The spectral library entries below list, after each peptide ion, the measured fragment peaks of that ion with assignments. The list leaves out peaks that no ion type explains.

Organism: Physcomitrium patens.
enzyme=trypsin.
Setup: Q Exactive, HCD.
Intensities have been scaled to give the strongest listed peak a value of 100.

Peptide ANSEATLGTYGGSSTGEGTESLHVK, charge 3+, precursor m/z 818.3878
```text
136.075 <43%> Imm-Y
147.112 <25%> y1
169.061 <41%> b2-17
186.087 <92%> b2
217.081 <33%> internal SE
246.180 <29%> y2
255.110 <23%> b3-18
273.120 <39%> b3
288.118 <39%> internal SEA
383.240 <46%> y3
384.149 <22%> b4-18
385.135 <27%> b4-17
402.163 <23%> b4
556.233 <20%> b6-18
583.355 <27%> y5
723.345 <49%> y15^2
804.879 <35%> y16^2
870.468 <76%> y8
874.903 <31%> y18-18^2
883.915 <100%> y18^2
940.459 <34%> y19^2
990.971 <46%> y20^2
999.500 <25%> y9
1026.490 <38%> y21^2
1056.537 <60%> y10
1157.572 <36%> y11
1244.592 <26%> y12
1388.648 <17%> y14
1445.691 <51%> y15
```
Match probability: 99%

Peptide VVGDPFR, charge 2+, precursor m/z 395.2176
```text
171.149 <60%> a2
175.119 <25%> y1
199.144 <12%> b2
402.214 <7%> y3-17
419.240 <100%> y3
591.288 <38%> y5
690.355 <15%> y6
```
Match probability: 90%

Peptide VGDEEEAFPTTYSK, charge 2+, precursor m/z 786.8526
```text
120.081 <18%> Imm-F
136.076 <48%> Imm-Y
173.092 <17%> internal EA-28
201.087 <36%> internal EA
245.077 <27%> internal DE
259.091 <22%> internal EE
272.124 <25%> b3
401.171 <16%> b4
498.252 <29%> y4
696.357 <100%> y6
843.424 <51%> y7
914.459 <41%> y8
1043.498 <39%> y9
1172.544 <23%> y10
```
Match probability: 90%